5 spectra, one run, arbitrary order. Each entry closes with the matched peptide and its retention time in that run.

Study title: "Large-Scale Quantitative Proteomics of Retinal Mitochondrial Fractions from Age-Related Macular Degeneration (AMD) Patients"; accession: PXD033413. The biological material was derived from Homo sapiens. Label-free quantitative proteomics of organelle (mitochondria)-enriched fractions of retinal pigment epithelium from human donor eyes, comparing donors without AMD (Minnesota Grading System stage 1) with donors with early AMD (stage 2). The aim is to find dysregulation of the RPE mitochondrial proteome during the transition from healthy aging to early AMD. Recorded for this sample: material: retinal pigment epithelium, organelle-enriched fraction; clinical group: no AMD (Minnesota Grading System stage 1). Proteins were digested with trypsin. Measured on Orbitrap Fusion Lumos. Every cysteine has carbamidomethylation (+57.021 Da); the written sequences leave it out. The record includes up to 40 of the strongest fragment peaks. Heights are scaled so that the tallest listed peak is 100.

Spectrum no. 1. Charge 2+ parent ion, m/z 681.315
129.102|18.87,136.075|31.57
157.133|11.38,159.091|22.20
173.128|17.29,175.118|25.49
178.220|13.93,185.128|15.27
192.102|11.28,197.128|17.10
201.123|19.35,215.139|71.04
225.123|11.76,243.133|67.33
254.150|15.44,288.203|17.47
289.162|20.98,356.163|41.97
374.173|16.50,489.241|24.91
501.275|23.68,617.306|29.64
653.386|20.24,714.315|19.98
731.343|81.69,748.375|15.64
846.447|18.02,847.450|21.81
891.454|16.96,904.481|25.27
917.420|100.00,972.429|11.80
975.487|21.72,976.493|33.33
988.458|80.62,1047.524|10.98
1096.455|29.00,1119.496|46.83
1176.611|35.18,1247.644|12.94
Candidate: ELMAWNQAENR (99%)
Peak annotations: y1 +R at 175.118 | y2 +N at 289.162 | y4 +AE at 489.241 | y6 +NQ at 731.343 | y7 +W at 917.420 | y8 +A at 988.458 | y9 +M at 1119.496 | b2 +EL at 243.133 | b3 +M at 374.173 | y6-NH3 at 714.315 | b2-H2O at 225.123 | b3-H2O at 356.163 | a2 at 215.139 | imm W at 159.091
Recorded at 53.5 min

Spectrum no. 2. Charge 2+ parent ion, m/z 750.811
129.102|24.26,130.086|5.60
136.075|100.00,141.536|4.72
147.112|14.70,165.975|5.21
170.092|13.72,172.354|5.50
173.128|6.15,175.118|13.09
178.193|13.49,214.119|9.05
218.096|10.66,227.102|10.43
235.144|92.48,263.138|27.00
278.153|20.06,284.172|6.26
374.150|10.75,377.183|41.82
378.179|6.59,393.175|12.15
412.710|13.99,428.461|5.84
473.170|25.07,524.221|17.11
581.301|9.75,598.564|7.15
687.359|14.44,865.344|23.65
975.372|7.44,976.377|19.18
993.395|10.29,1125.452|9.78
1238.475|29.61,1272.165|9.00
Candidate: YVNMQDPEMDMK (99%)
Peak annotations: y1 +K at 147.112 | y2 +M at 278.153 | y3 +D at 393.175 | y4 +M at 524.221 | y7 +DPE at 865.344 | y8 +Q at 993.395 | y10 +NM at 1238.475 | b2 +YV at 263.138 | b3 +N at 377.183 | y1-H2O at 129.102 | y1-NH3 at 130.086 | y8-H2O at 975.372 | y8-NH3 at 976.377 | a2 at 235.144 | internal VN at 214.119 | internal PE at 227.102 | internal NMQ at 374.150 | internal DPEM at 473.170 | imm Y at 136.075
Recorded at 57.0 min

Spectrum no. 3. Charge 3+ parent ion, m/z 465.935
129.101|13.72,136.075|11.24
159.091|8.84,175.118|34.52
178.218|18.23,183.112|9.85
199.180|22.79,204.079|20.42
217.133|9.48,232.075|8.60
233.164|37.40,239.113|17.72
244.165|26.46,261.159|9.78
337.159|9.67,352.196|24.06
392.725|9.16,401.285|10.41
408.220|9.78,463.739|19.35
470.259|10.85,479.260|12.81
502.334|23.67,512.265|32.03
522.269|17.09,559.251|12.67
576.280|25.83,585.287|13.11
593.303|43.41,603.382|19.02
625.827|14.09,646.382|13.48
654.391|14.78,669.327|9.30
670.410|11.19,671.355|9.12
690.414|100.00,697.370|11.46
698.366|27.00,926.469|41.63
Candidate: NPPVNAISTTLLR (99%)
Peak annotations: y1 +R at 175.118 | y3 +LL at 401.285 | y4 +T at 502.334 | y5 +T at 603.382 | y6 +S at 690.414 | b4 at 408.220 | b5 +N at 522.269 | b6 +A at 593.303 | b6-NH3 at 576.280 | internal PPVNA at 479.260
Recorded at 83.6 min

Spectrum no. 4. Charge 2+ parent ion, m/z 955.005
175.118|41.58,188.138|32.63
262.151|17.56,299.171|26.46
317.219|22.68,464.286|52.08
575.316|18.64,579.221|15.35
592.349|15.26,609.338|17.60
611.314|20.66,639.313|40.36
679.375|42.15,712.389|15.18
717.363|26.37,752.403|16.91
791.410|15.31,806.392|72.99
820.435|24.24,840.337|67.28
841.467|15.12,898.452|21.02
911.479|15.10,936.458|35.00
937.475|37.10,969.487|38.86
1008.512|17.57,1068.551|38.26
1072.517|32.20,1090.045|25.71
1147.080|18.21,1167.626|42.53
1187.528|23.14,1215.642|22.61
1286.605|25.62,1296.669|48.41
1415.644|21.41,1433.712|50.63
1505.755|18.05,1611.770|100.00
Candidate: KLYAHEVVAHWIAESR (99%)
Peak annotations: y1 +R at 175.118 | y2 +S at 262.151 | y5 +IAE at 575.316 | y7 +HW at 898.452 | y8 +A at 969.487 | y9 +V at 1068.551 | y10 +V at 1167.626 | y11 +E at 1296.669 | y12 +H at 1433.712 | y12++ at 717.363 | b7 at 841.467
Recorded at 54.9 min

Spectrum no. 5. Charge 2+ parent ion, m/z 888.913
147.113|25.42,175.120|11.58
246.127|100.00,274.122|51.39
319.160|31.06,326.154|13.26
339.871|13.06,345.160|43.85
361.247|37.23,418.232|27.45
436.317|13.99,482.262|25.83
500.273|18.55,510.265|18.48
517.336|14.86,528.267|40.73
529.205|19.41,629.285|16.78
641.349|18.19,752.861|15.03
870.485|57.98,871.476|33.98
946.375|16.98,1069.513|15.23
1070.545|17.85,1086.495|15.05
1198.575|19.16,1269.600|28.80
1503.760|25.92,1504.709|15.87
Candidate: CIAYAESHDQALVGDK (99%)
Peak annotations: y1 +K at 147.113 | y3 +GD at 319.160 | y4 +V at 418.232 | y10 at 1069.513 | y11 +E at 1198.575 | y12 +A at 1269.600 | b2 +CI at 274.122 | b3 +A at 345.160 | a2 at 246.127
Recorded at 36.9 min